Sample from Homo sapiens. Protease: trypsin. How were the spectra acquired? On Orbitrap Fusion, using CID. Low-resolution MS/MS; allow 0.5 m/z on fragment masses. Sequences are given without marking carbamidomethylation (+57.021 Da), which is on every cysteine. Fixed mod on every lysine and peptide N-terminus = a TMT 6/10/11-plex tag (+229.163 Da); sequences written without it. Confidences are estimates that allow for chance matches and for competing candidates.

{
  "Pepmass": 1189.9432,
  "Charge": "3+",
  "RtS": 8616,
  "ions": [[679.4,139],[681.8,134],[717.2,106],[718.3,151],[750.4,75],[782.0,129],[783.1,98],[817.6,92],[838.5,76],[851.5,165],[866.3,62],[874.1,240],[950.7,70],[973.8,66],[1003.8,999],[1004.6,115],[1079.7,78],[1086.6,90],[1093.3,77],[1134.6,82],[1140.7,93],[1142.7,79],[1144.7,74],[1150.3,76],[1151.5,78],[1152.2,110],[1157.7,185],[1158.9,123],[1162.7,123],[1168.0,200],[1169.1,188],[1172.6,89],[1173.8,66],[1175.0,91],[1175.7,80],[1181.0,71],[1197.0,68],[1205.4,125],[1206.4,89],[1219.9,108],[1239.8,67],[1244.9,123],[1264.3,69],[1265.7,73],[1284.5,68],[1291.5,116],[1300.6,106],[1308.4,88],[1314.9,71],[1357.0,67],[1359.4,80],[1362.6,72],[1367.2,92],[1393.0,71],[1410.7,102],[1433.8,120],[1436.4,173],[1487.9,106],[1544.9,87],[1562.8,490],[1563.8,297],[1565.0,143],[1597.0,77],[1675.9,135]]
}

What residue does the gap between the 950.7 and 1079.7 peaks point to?
They sit 129.0 apart, and that matches glutamate (E) (residue mass 129.0).

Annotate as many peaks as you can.
y(4) (679.4), y(5) +A (750.4), y(6) +T (851.5), y(7) +V (950.7), y(8) +E (1079.7), y(10) +DA (1265.7), y(13) +PEA (1562.8), y(13)^2 (782.0), y(14) +L (1675.9), y(14)^2 (838.5), b(9) (1162.7), b(12) +EAA (1433.8), b(17)^2 (1003.8), b(20)^2 +PEA (1152.2), b(24)^2 (1359.4), b(9)-H2O (1144.7), b(15)-H2O^2 (874.1), b(26)-H2O^2 (1436.4), y(13) iso1 (1563.8)

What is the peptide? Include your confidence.
EFLVSGSNVEAAMSLQLPEADAEVTASESK
Reliability: almost certain

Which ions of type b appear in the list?
b9, b12, b17, b20 and b24.

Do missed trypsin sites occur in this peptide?
There are none.

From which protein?
Protein AHNAK2 (AHNAK2, Q8IVF2), residues 5234 to 5263.

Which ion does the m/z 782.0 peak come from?
Peak at m/z 782.0, assigned y(13)^2: the last 13 residues (PEADAEVTASESK), charge 2+.